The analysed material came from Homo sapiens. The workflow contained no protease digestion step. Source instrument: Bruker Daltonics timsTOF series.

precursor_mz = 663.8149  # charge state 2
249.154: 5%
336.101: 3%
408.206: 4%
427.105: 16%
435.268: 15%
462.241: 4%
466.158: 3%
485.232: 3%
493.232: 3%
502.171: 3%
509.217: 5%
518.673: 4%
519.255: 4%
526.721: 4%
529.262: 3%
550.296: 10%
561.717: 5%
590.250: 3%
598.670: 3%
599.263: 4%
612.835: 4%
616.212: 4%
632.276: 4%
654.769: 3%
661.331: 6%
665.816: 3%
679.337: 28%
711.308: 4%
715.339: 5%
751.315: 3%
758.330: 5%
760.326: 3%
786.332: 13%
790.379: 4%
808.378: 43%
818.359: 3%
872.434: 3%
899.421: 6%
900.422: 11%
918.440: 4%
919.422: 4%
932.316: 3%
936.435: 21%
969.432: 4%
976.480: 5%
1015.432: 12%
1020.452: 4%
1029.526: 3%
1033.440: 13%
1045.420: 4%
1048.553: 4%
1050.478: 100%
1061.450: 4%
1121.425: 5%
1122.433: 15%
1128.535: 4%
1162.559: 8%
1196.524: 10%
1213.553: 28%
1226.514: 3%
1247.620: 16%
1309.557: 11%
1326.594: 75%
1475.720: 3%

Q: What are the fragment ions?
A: 435.268 -> y3 +LRF; 550.296 -> y4 +D; 679.337 -> y5 +E; 808.378 -> y6 +E; 936.435 -> y7 +Q; 1050.478 -> y8 +N; 519.255 -> b4; 661.331 -> y5-H2O; 1196.524 -> y9-NH3; 502.171 -> int(QEED)

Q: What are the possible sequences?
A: IYNQEEDLRF (high)